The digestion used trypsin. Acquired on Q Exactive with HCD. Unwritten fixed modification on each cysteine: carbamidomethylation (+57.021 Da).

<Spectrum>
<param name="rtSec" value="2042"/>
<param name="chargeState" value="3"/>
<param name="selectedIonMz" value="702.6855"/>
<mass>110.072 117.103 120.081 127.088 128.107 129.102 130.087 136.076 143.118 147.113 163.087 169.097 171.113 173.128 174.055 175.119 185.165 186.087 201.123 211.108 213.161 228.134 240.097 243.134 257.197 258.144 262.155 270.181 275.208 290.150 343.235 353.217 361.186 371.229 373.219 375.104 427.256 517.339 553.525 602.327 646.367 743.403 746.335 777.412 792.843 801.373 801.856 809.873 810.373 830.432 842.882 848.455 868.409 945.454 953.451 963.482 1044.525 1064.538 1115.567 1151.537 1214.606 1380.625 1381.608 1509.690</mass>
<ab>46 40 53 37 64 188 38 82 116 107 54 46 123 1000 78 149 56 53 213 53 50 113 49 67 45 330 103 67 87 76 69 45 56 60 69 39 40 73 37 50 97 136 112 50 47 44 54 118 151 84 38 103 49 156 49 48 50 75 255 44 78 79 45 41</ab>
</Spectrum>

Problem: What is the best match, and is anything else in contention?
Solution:
1. SIGLVQQDNSTDAMEEIKK 99%

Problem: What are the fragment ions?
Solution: 147.113 y1; 275.208 y2; 517.339 y4; 646.367 y5; 777.412 y6; 848.455 y7; 963.482 y8; 1064.538 y9; 1380.625 y12; 868.409 y15 2+; 953.451 y17 2+; 201.123 b2; 258.144 b3; 371.229 b4; 129.102 y1-H2O; 130.087 y1-NH3; 257.197 y2-H2O; 830.432 y7-H2O; 746.335 y13-NH3 2+; 809.873 y14-H2O 2+; 810.373 y14-NH3 2+; 353.217 b4-H2O; 173.128 a2; 343.235 a4; 143.118 int. IG-CO; 171.113 int. IG; 185.165 int. LV-CO; 213.161 int. LV; 228.134 int. VQ; 243.134 int. EI; 270.181 int. GLV